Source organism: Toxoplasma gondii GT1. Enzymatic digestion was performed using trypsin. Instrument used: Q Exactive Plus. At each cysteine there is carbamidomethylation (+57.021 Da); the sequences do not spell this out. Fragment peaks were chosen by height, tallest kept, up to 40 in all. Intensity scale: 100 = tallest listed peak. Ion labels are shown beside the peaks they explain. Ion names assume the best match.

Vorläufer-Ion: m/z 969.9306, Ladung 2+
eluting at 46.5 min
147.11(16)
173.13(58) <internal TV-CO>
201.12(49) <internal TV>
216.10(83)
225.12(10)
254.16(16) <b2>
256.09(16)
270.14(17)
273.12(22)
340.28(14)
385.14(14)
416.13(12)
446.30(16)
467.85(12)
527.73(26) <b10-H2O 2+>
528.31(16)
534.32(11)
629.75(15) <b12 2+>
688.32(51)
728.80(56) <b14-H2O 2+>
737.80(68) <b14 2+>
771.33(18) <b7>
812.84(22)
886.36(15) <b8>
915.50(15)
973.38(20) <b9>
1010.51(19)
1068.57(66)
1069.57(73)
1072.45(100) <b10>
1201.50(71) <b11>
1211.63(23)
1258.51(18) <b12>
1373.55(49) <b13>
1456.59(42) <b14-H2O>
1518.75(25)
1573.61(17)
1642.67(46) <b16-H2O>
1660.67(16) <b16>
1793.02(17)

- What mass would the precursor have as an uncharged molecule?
  In daltons, 1937.847, from (m/z − 1.00728) × 2.

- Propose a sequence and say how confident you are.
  {"RPSDAEDDSVEGDTVSLF": "99%"}

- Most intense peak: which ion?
  What appears at m/z 1072.45 is b10, namely the first 10 residues (RPSDAEDDSV), charge 1+.

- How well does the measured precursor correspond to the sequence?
  The m/z calculates to 969.9318, so the error is -1.2 ppm.

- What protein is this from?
  protein-serine/threonine phosphatase (TGGT1_270320, A0A125YP66), residues 521 to 538.